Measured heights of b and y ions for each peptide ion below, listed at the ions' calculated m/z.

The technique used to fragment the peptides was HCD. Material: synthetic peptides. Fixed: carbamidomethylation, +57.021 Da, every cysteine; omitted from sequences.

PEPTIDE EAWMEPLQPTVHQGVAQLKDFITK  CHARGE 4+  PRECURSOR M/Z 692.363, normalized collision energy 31
(147.113 0.110) y1
(201.087 0.070) b2
(248.160 0.130) y2
(361.245 0.030) y3
(387.166 0.280) b3
(407.240 0.010) y11 3+
(495.612 0.010) y13 3+
(508.313 0.080) y4
(518.207 0.050) b4
(532.311 0.030) y9 2+
(562.318 0.020) y15 3+
(594.668 0.180) y16 3+
(610.356 0.030) y11 2+
(623.340 0.070) y5
(637.355 0.020) y17 3+
(647.249 0.040) b5
(674.385 0.060) y12 2+
(675.049 0.010) y18 3+
(707.400 0.400) y19 3+
(742.915 0.150) y13 2+
(750.414 0.040) y20 3+
(751.435 0.080) y6
(792.449 0.060) y14 2+
(840.430 0.010) b22 3+
(842.973 0.040) y15 2+
(864.519 0.060) y7
(891.499 1.000) y16 2+
(955.528 0.060) y17 2+
(992.578 0.030) y8
(1012.070 0.040) y18 2+
(1060.597 0.110) y19 2+
(1063.615 0.070) y9
(1125.118 0.020) y20 2+
(1219.704 0.060) y11
(1347.763 0.030) y12
(1484.822 0.020) y13

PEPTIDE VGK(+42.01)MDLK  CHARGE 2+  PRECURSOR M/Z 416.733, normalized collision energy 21
(147.113 0.100) y1
(157.097 0.100) b2
(260.197 0.420) y2
(327.203 0.190) b3
(338.689 0.090) y5 2+
(367.199 0.060) y6 2+
(375.224 0.040) y3
(458.243 0.020) b4
(506.264 0.190) y4
(573.270 0.240) b5
(676.370 0.250) y5
(686.354 0.030) b6
(733.391 1.000) y6

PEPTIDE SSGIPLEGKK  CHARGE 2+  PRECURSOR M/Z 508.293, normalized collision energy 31
(147.113 0.020) y1
(175.071 0.060) b2
(232.093 0.180) b3
(275.208 0.010) y2
(332.229 0.050) y3
(336.208 0.100) y6 2+
(345.177 0.050) b4
(461.272 0.040) y4
(464.777 0.020) y9 2+
(574.356 0.030) y5
(671.409 1.000) y6
(784.493 0.020) y7
(841.514 0.110) y8

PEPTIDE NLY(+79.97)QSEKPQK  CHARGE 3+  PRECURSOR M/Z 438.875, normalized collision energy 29
(147.113 0.260) y1
(186.616 0.040) y3 2+
(228.134 0.080) b2
(250.663 0.040) y4 2+
(275.171 0.070) y2
(358.701 0.220) y6 2+
(372.224 1.000) y3
(422.730 0.290) y7 2+
(500.319 0.310) y4
(544.245 0.800) y8 2+
(600.787 0.210) y9 2+
(629.362 0.050) y5
(716.394 0.480) y6
(844.452 0.060) y7